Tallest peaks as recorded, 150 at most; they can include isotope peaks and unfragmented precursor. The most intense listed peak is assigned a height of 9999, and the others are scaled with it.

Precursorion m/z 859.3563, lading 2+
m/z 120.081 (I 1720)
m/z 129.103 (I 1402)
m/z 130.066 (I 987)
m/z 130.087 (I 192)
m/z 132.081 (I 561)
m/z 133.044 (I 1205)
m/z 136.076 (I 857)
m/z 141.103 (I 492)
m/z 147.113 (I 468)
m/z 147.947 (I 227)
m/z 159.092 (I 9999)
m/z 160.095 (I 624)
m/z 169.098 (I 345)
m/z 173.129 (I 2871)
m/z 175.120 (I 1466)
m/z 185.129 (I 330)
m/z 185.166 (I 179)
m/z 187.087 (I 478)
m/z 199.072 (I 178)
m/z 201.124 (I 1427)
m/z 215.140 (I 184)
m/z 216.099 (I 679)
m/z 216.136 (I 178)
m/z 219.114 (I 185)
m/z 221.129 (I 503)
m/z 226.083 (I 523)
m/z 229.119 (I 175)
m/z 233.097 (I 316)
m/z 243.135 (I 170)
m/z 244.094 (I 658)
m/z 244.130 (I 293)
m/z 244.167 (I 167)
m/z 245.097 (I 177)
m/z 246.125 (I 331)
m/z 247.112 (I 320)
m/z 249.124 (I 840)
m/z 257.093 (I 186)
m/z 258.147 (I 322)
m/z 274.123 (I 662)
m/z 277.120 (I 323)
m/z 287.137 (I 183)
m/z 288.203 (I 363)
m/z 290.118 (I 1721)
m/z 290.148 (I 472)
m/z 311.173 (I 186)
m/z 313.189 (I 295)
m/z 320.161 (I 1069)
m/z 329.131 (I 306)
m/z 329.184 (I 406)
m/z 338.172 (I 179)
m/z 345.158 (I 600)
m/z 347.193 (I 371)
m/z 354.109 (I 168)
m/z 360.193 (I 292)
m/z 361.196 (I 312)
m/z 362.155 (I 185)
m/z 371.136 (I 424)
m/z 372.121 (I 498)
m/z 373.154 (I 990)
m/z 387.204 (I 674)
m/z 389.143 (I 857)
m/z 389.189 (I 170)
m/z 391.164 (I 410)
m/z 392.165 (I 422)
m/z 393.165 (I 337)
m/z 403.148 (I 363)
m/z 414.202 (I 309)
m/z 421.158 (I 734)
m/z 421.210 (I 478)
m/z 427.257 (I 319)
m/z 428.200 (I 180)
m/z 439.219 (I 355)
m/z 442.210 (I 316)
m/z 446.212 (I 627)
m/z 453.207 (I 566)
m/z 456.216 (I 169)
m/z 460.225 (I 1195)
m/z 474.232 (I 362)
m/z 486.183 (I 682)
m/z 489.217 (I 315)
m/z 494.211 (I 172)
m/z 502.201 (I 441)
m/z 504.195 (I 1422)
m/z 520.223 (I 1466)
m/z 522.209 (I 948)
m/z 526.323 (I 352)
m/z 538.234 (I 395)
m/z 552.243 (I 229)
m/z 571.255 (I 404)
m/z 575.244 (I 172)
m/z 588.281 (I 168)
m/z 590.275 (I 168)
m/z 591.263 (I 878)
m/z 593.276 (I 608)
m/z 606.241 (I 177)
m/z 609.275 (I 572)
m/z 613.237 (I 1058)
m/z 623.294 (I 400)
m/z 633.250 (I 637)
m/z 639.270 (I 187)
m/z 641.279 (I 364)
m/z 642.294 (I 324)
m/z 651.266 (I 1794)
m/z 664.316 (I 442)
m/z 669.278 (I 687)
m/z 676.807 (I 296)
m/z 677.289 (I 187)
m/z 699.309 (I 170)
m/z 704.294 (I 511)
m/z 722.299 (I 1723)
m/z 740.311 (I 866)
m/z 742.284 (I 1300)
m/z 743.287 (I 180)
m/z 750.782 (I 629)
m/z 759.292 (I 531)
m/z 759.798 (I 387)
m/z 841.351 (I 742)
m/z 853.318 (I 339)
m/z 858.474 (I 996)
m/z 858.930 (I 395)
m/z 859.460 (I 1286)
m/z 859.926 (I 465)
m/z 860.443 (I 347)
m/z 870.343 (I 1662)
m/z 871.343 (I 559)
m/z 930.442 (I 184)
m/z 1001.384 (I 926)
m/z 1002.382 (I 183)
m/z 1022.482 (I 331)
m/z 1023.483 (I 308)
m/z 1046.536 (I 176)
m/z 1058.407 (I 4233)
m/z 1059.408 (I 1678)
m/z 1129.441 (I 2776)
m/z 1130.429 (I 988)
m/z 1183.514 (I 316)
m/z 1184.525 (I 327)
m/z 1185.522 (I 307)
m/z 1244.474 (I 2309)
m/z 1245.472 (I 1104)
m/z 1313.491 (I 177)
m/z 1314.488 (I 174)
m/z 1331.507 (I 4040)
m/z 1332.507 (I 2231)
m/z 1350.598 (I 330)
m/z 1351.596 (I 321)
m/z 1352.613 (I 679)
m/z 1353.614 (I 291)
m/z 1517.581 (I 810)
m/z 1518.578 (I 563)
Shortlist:
1) SLWSDAGMQEC[+57.0215]YDR (0.99)
Mods: carbamidomethylation on C11
Calculated mass: 1716.6872 Da
Precursor error: +6.3 ppm
Intensity explained: 47%
Bond coverage: 12 of 13
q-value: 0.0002
Protein match: Guanine nucleotide-binding protein subunit alpha (NEMVEDRAFT_v1g242737, A7S470)
Location: 128-141
Organism: Nematostella vectensis
Residues whose order the peaks leave open: S1-L2
Labelled peaks: imm C(cam) 133.044, imm Y 136.076, imm W 159.092, imm W 13C 160.095, a(2) 173.129, y(1) 175.120, b(2) 201.124, int. DAG 244.094, int. DAG 13C 245.097, y(2) 290.148, b(3) 387.204, y(3) 453.207, b(4) 474.232, b(5)-H2O 571.255, y(4) 613.237, b(6)-H2O 642.294, b(7)-H2O 699.309, y(5) 742.284, y(5) 13C 743.287, y(12)-NH3++ 750.782, y(12)++ 759.292, y(12)++ 13C 759.798, y(6)-NH3 853.318, y(6) 870.343, y(6) 13C 871.343, y(7) 1001.384, y(7) 13C 1002.382, y(8) 1058.407, y(8) 13C 1059.408, y(9) 1129.441, y(10) 1244.474, y(10) 13C 1245.472, y(11)-H2O 1313.491, y(11)-H2O 13C 1314.488, y(11) 1331.507, y(11) 13C 1332.507, y(12) 1517.581, y(12) 13C 1518.578

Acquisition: This one is from Nematostella vectensis. Sample details: material: whole polyps (3 females pooled); strain: North Carolina population; treatment: control (20 °C, normal conditions). The digest was prepared with trypsin. Run on Q Exactive, fragmented with HCD.